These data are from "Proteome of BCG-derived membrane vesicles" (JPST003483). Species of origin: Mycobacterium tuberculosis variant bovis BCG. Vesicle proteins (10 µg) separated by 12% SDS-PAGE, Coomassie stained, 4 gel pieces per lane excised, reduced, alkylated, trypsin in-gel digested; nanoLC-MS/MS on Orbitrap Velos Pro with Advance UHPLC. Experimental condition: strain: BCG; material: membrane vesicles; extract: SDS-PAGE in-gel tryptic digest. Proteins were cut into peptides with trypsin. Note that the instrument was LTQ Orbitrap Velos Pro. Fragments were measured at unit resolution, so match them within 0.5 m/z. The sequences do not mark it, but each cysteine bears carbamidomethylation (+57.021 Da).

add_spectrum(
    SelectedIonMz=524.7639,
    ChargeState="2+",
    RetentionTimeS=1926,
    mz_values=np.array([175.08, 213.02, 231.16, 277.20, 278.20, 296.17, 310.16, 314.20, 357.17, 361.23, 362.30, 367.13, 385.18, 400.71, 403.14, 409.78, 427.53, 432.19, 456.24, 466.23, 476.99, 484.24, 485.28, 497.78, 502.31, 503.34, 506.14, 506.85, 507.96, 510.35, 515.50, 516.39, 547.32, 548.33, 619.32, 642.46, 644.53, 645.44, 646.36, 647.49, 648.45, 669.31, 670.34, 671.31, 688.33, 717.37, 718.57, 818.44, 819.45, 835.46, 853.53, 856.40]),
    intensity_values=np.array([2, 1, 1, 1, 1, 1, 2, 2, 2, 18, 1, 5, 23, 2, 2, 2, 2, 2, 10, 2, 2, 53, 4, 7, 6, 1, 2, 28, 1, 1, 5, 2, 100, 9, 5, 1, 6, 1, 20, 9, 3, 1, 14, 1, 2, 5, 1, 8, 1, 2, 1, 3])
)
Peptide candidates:
1. ETTAVWWR [high]
Elemental formula: C49H69N13O13 | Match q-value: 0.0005 | From protein: Polyprenol-phosphate-mannose-dependent alpha-(1-2)-phosphatidylinositol mannoside mannosyltransferase (Rv2181, P9WMZ9) | Protein positions: 377-384 | Precursor neutral mass: 1047.513 Da
Ions assigned: 361.23 -> y2, 547.32 -> y3, 646.36 -> y4, 717.37 -> y5, 818.44 -> y6, 502.31 -> b5, 314.20 -> b3-H2O, 385.18 -> b4-H2O, 484.24 -> b5-H2O, 670.34 -> b6-H2O, 856.40 -> b7-H2O, 362.30 -> y2 isotope, 503.34 -> b5 isotope, 548.33 -> y3 isotope, 647.49 -> y4 isotope, 671.31 -> b6-H2O isotope, 819.45 -> y6 isotope